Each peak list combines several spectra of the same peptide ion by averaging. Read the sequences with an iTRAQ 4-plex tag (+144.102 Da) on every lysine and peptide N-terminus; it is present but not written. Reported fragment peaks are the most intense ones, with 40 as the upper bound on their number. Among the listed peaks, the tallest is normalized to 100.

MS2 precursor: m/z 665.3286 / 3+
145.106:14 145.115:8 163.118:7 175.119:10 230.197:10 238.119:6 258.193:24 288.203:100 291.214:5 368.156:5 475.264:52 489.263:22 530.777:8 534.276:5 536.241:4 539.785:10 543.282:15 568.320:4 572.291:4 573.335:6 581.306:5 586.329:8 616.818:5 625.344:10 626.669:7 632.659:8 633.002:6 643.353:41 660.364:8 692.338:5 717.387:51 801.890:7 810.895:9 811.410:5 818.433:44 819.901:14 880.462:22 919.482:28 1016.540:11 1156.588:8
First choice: LPSGSGPAS[+79.9663]PTTGSAVDIR
Posterior probability: 99%
Other contenders: none
Theoretical neutral mass: 1992.9639 Da
Intensity explained: 69%
Order not shown by the fragments: P2-S5, P7-S9, A15-D17
Peak annotations:
m/z 175.119: y1
m/z 288.203: y2
m/z 573.335: y5
m/z 660.364: y6
m/z 717.387: y7
m/z 818.433: y8
m/z 919.482: y9
m/z 1016.540: y10
m/z 258.193: b1
m/z 586.329: b5
m/z 643.353: b6
m/z 543.282: y11-H3PO4^2+
m/z 1156.588: y12-H3PO4
m/z 819.901: y18-H3PO4^2+
m/z 568.320: b5-H2O
m/z 625.344: b6-H2O
m/z 880.462: b9-H3PO4
m/z 230.197: a1
m/z 145.106: cleaved tag

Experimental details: Sample from Mus musculus. MS2 fragmentation method: HCD.